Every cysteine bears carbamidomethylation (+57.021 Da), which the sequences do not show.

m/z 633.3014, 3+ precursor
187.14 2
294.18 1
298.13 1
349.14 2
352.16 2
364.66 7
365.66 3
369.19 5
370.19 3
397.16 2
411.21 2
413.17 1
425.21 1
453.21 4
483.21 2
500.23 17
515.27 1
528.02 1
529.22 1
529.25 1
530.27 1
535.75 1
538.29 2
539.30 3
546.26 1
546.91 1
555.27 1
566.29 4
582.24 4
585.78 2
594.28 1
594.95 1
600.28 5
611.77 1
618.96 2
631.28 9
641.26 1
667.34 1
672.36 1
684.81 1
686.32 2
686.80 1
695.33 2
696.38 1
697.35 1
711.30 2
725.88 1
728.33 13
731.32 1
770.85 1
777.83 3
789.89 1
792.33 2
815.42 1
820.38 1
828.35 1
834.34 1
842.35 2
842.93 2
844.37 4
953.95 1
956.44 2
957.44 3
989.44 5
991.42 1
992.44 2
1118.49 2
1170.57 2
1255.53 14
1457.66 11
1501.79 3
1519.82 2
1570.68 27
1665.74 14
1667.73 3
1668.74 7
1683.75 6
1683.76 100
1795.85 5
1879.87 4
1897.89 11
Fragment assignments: 369.19 -> y3; 500.23 -> y4; 631.28 -> y5; 728.33 -> y6; 364.66 -> y6^2+; 842.35 -> y7; 989.44 -> y8; 1118.49 -> y9; 1255.53 -> y10; 684.81 -> y11^2+; 1570.68 -> y13; 1683.76 -> y14; 530.27 -> b5; 1170.57 -> b10; 585.78 -> b10^2+; 352.16 -> y3-NH3; 483.21 -> y4-NH3; 711.30 -> y6-NH3; 413.17 -> y7-NH3^2+; 1665.74 -> y14-H2O; 1897.89 -> precursor; 453.21 -> int. DSLH
Top hit: TIIDSLHEFNPMMGHR [99%]
Mods: none; Chemical formula: C82H128N24O24S2; Theoretical neutral mass: 1896.8975 Da; Error: -7.9 ppm; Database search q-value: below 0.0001; Stretches of unproven order: T1-I2, D4-S5, G14-R16

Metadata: Digestion was done with trypsin.